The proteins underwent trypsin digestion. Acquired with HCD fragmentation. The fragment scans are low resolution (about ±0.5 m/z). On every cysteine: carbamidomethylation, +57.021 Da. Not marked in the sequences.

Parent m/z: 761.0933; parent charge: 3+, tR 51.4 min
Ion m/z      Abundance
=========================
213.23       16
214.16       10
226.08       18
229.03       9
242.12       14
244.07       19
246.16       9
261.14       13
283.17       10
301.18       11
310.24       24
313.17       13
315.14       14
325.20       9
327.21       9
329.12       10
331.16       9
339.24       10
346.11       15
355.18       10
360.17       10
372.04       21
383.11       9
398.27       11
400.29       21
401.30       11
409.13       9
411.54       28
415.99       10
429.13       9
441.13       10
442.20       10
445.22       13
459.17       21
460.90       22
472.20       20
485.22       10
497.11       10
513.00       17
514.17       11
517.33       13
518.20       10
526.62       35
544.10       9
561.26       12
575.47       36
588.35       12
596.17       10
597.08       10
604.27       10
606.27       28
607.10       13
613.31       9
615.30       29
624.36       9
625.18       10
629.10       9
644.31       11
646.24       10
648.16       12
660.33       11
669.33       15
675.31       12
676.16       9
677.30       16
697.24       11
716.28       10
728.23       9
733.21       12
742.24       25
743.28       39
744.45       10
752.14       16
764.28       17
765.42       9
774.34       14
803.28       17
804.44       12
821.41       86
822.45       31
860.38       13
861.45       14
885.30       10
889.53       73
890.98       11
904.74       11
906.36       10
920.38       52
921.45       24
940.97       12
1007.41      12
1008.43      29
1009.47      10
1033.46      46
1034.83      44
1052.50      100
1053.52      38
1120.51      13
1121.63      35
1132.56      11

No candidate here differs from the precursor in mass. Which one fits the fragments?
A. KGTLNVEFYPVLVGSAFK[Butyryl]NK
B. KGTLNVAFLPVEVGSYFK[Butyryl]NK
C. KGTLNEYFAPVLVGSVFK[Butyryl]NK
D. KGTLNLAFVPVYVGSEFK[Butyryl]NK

A, sequence KGTLNVEFYPVLVGSAFK[Butyryl]NK.

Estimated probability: 90%
Marked peaks: 261.14 [y2], 400.29 [b4], 459.17 [y3], 526.62 [b9(2+)], 575.47 [b10(2+)], 606.27 [y4], 607.10 [y4 13C], 613.31 [b6], 615.30 [y11(2+)], 677.30 [y5], 742.24 [b7], 764.28 [y6], 765.42 [y6 13C], 821.41 [y7], 822.45 [y7 13C], 889.53 [b8], 920.38 [y8], 921.45 [y8 13C], 1033.46 [y9], 1052.50 [b9], 1053.52 [b9 13C], 1132.56 [y10]